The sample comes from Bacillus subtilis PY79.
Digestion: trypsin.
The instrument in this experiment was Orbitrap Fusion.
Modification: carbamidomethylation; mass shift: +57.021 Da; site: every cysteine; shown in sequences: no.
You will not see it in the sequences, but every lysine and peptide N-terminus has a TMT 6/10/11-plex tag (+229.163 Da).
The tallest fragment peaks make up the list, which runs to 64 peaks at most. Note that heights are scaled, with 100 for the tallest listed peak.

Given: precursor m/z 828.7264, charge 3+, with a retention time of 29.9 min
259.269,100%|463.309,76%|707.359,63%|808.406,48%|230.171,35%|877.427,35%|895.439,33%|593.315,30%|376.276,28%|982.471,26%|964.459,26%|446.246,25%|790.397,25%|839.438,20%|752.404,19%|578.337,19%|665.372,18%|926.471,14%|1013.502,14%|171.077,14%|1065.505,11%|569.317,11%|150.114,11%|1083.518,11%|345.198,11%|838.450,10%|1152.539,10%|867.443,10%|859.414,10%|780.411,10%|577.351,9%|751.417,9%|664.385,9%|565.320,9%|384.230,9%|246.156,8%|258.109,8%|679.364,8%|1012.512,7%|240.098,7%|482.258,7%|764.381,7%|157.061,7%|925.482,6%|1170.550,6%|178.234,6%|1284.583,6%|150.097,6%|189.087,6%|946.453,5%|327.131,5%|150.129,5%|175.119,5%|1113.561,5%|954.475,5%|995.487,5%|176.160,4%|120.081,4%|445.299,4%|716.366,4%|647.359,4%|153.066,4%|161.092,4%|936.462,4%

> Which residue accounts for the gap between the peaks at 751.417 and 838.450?
The spacing comes out at 87.033. That corresponds to serine (S), residue mass 87.032.

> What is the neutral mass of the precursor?
Applying (m/z − 1.00728) × 3 yields 2483.157 Da.

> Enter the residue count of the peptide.
It contains 20 residues.

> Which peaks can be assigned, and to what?
376.276: y(1)
463.309: y(2)
577.351: y(3)
664.385: y(4)
751.417: y(5)
838.450: y(6)
925.482: y(7)
1012.512: y(8)
1113.561: y(9)
345.198: b(1)
446.246: b(2)
593.315: b(3)
707.359: b(4)
808.406: b(5)
895.439: b(6)
982.471: b(7)
1083.518: b(8)
1170.550: b(9)
1284.583: b(10)
445.299: y(2)-H2O
647.359: y(4)-NH3
995.487: y(8)-NH3
790.397: b(5)-H2O
877.427: b(6)-H2O
964.459: b(7)-H2O
1065.505: b(8)-H2O
1152.539: b(9)-H2O
565.320: a(3)
679.364: a(4)
780.411: a(5)
867.443: a(6)
954.475: a(7)
161.092: int(TS-CO)
171.077: int(TS-H2O)
189.087: int(TS)
120.081: immonium F
230.171: tag ion

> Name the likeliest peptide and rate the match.
DTFNTSSTSNSTSSSSSNSK
Certainty: 0.99
Runners-up: none found